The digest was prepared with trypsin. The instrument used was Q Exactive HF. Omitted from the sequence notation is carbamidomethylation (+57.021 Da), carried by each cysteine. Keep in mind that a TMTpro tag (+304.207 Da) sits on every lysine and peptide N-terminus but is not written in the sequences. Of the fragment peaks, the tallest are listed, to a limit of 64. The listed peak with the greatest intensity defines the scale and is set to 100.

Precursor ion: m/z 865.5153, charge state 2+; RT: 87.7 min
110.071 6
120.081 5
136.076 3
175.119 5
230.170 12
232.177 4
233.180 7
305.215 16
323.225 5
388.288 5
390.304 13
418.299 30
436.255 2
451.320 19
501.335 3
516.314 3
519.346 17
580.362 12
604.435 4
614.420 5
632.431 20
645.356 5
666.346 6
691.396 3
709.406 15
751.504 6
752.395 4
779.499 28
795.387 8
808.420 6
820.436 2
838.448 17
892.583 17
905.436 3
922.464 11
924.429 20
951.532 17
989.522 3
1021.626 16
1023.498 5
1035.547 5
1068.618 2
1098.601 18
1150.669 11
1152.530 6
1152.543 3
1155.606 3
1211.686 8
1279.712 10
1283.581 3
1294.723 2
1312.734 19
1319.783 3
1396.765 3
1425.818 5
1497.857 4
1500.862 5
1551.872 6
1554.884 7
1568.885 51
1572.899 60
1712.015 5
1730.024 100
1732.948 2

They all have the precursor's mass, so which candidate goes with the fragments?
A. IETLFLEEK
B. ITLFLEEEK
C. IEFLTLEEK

Option B, ITLFLEEEK. b and y ions that find a matching peak: 8 for A, 16 for B and 8 for C.

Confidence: very high
Peak assignments: 451.32 is y1 | 580.36 is y2 | 709.41 is y3 | 838.45 is y4 | 951.53 is y5 | 1098.60 is y6 | 1211.69 is y7 | 1312.73 is y8 | 418.30 is b1 | 519.35 is b2 | 632.43 is b3 | 779.50 is b4 | 892.58 is b5 | 1021.63 is b6 | 1150.67 is b7 | 1279.71 is b8 | 691.40 is y3-H2O | 820.44 is y4-H2O | 1294.72 is y8-H2O | 501.34 is b2-H2O | 614.42 is b3-H2O | 390.30 is a1 | 604.44 is a3 | 751.50 is a4 | 1730.02 is precursor | 120.08 is immonium F | 305.22 is tag ion